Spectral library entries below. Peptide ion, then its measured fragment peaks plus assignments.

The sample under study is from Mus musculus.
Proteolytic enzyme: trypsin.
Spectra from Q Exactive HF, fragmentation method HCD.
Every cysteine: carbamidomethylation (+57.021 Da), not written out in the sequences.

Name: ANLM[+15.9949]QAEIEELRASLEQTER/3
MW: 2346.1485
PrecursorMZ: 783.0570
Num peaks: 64
169.061 17 b2-NH3+
175.119 22 y1+
180.101 28
186.087 71 b2+
187.144 7
197.128 7
200.139 6
201.123 5 int SL
212.102 18
254.149 16
261.126 12 int LM[+15.9949]
276.101 11 int M[+15.9949]Q
282.144 10 b3-NH3+
299.171 33 b3+
303.954 7
311.171 9
337.187 20
389.184 8 int LM[+15.9949]Q
403.163 8
429.178 7 b4-NH3+
446.207 16 b4+
533.267 12 y4+
545.285 5 y9++
549.281 19
601.826 26 y10++
664.307 18
666.345 15 y11++
671.985 6
672.322 10
700.364 8
730.871 25 y12++
750.381 5
761.723 7 p-CH4SO+++
763.375 32
775.386 6 y6+
787.414 35 y13++
842.931 8 y14-H2O++
843.421 8 b15++
851.932 50 y14++
862.440 23
869.443 5
887.451 99 y15++
892.465 13
933.467 10 y8+
942.475 28 y16-H2O++
942.971 55 y16-NH3++
949.476 45
951.481 100 y16++
992.997 51 y17-CH4SO++
1015.997 5 y17-H2O++
1024.998 41 y17++
1036.043 7
1048.545 7
1049.543 23 y18-CH4SO++
1068.541 7
1072.540 7 y9-NH3+
1081.533 11 y18++
1090.566 21
1112.045 10
1121.561 24
1144.062 16
1144.539 15
1162.573 6
1259.630 11
Estimated confidence: 0.99

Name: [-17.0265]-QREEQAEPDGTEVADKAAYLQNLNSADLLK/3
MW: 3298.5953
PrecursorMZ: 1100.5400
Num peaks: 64
226.118 5
244.129 4 int DK
260.197 10 y2+
373.281 14 y3+
457.239 5
488.307 7 y4+
526.228 7 b4+
559.344 5 y5+
620.302 5
646.379 10 y6+
654.282 9 b5+
725.321 18 b6+
760.423 14 y7+
785.327 6
826.368 5 a7+
831.466 12 y15++
854.363 100 b7+
873.507 11 y8+
910.411 11 b17-H2O++
910.901 7 b17-NH3++
913.421 6
919.417 15 b17++
954.939 11 b18++
984.461 4
985.467 5
987.546 24 y9+
994.001 8
994.500 13
1022.465 4
1036.523 5
1048.478 4
1055.499 7
1066.444 31 b9+
1094.529 5 p-H2O+++
1095.220 8
1095.527 7
1098.579 13 y10-NH3+
1115.604 29 y10+
1118.082 13
1123.470 5 b10+
1149.539 4
1157.546 5
1214.050 4 b22++
1218.562 9
1223.633 9 y23++
1224.553 8
1225.518 4
1228.687 38 y11+
1331.662 6
1353.555 28 b12+
1391.752 38 y12+
1405.653 6
1452.620 29 b13+
1462.793 34 y13+
1464.172 10 b27++
1464.711 14
1465.168 11
1492.697 8
1523.663 16 b14+
1533.827 27 y14+
1638.688 31 b15+
1655.728 6
1776.931 5 y16+
1847.967 5 y17+
Estimated confidence: 0.99